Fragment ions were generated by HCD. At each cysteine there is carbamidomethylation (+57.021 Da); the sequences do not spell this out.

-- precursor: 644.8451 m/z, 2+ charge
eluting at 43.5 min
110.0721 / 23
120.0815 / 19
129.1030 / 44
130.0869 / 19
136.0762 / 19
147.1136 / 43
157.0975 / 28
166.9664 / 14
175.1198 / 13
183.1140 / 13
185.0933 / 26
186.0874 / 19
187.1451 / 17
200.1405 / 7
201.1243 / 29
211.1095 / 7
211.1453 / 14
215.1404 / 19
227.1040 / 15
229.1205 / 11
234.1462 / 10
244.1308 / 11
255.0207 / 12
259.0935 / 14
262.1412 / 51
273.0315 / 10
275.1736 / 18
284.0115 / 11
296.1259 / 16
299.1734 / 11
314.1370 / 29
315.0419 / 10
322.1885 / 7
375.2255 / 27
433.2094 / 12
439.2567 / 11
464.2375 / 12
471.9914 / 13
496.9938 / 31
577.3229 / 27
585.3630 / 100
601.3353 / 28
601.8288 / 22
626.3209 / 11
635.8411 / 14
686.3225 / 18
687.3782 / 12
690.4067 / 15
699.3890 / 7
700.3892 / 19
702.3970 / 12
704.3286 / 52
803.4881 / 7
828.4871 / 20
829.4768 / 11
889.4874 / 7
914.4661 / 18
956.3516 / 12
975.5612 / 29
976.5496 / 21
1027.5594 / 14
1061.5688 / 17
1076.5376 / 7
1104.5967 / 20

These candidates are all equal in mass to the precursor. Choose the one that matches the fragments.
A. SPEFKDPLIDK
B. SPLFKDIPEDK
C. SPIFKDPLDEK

Candidate A: SPEFKDPLIDK. A count of matched b and y ions gives 14 for A, 6 for B and 4 for C.

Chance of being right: 0.99
Assignments:
147.1136,y1
262.1412,y2
375.2255,y3
585.3630,y5
700.3892,y6
828.4871,y7
975.5612,y8
1104.5967,y9
601.3353,y10^2
185.0933,b2
314.1370,b3
704.3286,b6
914.4661,b8
1027.5594,b9
129.1030,y1-H2O
130.0869,y1-NH3
244.1308,y2-H2O
296.1259,b3-H2O
686.3225,b6-H2O
157.0975,a2
635.8411,parent-H2O^2
201.1243,internal ID-CO
211.1453,internal PL
227.1040,internal PE
229.1205,internal ID
439.2567,internal DPLI
120.0815,Imm-F